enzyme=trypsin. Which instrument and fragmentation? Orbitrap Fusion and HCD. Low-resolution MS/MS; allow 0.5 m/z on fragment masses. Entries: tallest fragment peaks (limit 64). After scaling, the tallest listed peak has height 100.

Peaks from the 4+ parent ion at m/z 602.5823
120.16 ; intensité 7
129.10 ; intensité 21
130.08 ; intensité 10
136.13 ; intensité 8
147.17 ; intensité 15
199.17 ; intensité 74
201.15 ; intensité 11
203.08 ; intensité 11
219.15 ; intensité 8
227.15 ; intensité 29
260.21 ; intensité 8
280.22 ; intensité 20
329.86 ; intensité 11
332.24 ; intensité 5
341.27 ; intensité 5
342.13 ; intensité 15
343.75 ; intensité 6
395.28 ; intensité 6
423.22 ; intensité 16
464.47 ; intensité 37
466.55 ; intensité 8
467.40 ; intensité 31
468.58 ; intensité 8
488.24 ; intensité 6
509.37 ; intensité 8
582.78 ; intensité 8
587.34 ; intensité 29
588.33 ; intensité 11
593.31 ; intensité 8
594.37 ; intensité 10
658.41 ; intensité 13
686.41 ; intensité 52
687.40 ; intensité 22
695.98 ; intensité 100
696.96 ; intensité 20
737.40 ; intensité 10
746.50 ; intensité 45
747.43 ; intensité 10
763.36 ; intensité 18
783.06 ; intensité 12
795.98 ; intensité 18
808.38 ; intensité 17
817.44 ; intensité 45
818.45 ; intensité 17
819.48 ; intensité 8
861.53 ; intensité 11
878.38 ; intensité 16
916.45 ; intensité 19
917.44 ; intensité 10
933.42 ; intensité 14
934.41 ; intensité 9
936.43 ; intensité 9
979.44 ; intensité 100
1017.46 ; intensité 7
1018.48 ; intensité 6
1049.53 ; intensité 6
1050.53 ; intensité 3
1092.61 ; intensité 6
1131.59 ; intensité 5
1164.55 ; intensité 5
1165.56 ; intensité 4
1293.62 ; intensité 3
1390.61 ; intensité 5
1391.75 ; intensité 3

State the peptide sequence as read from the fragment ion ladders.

The precursor is at m/z 602.5823, its charge is 4+, and its neutral mass is 2406.300 Da.

Reading the y ions from the C-terminus, with water plus a proton (19.018) as the start:
y1 147.17: +128.15 = K/Q
y2 260.21: +113.04 = L/I
y3 423.22: +163.01 = Y
y? 737.40: +314.18 = a mass that would fit K/Q + W
y? 808.38: +70.98 = A
y? 936.43: +128.05 = K/Q
y? 1049.53: +113.10 = L/I
y? 1164.55: +115.02 = D
y? 1293.62: +129.07 = E
y? 1390.61: +96.99 = P
Step from the final y ion to the whole peptide (MH+): 1016.70 = a stretch that the mass alone does not identify

b fragments, read from the N-terminus, starting with one proton (1.007):
b? 341.27: +340.26 = a stretch that the mass alone does not identify
b? 488.24: +146.97 = F
b? 587.34: +99.10 = V
b? 686.41: +99.07 = V
b? 817.44: +131.03 = M
b? 916.45: +99.01 = V
b? 1017.46: +101.01 = T

The steps fix [gap 340.26]FVVMVTPEDL(K/Q)A[gap 314.18]YL(K/Q), where a mass stands for residues that they leave open. Mass does not tell L from I, so L stands for either.

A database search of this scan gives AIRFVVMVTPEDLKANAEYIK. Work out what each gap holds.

The gap of 340.26 is AIR, calculated 340.222.
The gap of 314.18 is NAE, calculated 314.123.
Calculated mass 2406.298 Da; observed 2406.300 Da.

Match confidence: very strong
Assigned peaks:
| m/z | ion |
|---|---|
| 147.17 | y1 |
| 260.21 | y2 |
| 423.22 | y3 |
| 737.40 | y6 |
| 808.38 | y7 |
| 936.43 | y8 |
| 1049.53 | y9 |
| 1164.55 | y10 |
| 582.78 | y10(2+) |
| 1293.62 | y11 |
| 1390.61 | y12 |
| 695.98 | y12(2+) |
| 464.47 | y12(3+) |
| 746.50 | y13(2+) |
| 795.98 | y14(2+) |
| 861.53 | y15(2+) |
| 341.27 | b3 |
| 488.24 | b4 |
| 587.34 | b5 |
| 686.41 | b6 |
| 343.75 | b6(2+) |
| 817.44 | b7 |
| 916.45 | b8 |
| 1017.46 | b9 |
| 509.37 | b9(2+) |
| 1131.59 | b20(2+) |
| 129.10 | y1-H2O |
| 658.41 | a6 |
| 120.16 | immonium F |
| 136.13 | immonium Y |
| 588.33 | b5 iso1 |
| 687.40 | b6 iso1 |
| 818.45 | b7 iso1 |
| 917.44 | b8 iso1 |
| 1050.53 | y9 iso1 |
| 1165.56 | y10 iso1 |
| 1391.75 | y12 iso1 |